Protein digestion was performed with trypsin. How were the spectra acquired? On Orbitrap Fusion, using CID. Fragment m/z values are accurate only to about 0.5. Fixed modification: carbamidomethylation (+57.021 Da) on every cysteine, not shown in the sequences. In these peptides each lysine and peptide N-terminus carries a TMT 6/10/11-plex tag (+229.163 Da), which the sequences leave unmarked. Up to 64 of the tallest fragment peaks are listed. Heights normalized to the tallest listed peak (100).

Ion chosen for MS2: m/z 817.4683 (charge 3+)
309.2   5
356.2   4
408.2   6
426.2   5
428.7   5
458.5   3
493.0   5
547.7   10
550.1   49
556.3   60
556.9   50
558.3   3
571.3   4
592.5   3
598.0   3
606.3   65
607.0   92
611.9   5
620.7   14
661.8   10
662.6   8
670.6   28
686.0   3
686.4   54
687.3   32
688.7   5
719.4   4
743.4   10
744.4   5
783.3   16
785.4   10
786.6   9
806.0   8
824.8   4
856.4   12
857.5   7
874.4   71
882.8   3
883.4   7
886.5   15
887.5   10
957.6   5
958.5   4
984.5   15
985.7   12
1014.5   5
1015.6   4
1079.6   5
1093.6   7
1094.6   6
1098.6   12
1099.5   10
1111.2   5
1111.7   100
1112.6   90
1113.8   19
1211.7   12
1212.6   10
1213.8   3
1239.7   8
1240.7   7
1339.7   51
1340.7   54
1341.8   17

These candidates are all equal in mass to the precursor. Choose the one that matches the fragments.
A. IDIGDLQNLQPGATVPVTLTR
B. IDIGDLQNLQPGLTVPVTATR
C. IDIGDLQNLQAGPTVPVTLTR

(A)
Matching b and y ions: 17 for A, 15 for B and 15 for C.

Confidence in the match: 99%
Interpreted peaks:
m/z 686.4: y6
m/z 785.4: y7
m/z 886.5: y8
m/z 957.6: y9
m/z 1014.5: y10
m/z 1111.7: y11
m/z 556.3: y11^2
m/z 1239.7: y12
m/z 620.7: y12^2
m/z 743.4: b5
m/z 856.4: b6
m/z 984.5: b7
m/z 1098.6: b8
m/z 1211.7: b9
m/z 606.3: b9^2
m/z 1339.7: b10
m/z 670.6: b10^2
m/z 783.3: b13^2
m/z 1093.6: y11-18
m/z 661.8: b10-18^2 or b10-17^2
m/z 687.3: y6+i
m/z 744.4: b5+i
m/z 857.5: b6+i
m/z 887.5: y8+i
m/z 958.5: y9+i
m/z 985.7: b7+i
m/z 1015.6: y10+i
m/z 1099.5: b8+i
m/z 1212.6: b9+i
m/z 1240.7: y12+i
m/z 1340.7: b10+i